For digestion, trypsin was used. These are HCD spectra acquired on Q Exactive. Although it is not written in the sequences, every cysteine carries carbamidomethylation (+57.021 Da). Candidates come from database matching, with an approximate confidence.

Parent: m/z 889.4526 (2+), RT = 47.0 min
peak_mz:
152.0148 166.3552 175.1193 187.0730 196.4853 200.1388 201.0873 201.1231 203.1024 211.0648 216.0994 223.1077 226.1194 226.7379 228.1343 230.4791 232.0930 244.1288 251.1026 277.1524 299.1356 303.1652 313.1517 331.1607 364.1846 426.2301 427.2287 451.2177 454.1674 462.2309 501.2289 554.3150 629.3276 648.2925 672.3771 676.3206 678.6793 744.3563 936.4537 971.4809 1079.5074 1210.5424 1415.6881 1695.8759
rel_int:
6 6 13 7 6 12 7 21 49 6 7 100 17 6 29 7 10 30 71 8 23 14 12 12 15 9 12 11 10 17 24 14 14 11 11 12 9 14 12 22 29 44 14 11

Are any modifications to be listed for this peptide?
Modifications to report: none.

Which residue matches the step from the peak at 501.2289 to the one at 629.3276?
A residue mass of 128.0950, that of lysine (K), matches the observed gap of 128.0987.

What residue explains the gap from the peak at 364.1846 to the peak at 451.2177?
A gap of 87.0331 fits serine (S), residue mass 87.0320.

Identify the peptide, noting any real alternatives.
SYISSGVINLDKPSNPS
Match probability: 0.99
Could also be: nothing close

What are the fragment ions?
203.1024 y2; 501.2289 y5; 629.3276 y6; 744.3563 y7; 971.4809 y9; 251.1026 b2; 364.1846 b3; 451.2177 b4; 299.1356 y3-H2O; 676.3206 b7-H2O; 223.1077 a2; 200.1388 IN-CO internal; 201.1231 IS internal; 228.1343 IN internal; 232.0930 SSG internal; 244.1288 DK internal; 277.1524 YI internal; 331.1607 SSGV internal; 427.2287 KPSN internal

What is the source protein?
H/ACA ribonucleoprotein complex subunit CBF5 (MMYC01_200380, A0A175WHI7), residues 68 to 84.

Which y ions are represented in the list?
y2, y5, y6, y7 and y9.

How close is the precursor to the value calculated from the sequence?
theoretical_mz=889.4520; error=+0.7 ppm.

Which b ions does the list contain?
b2, b3 and b4.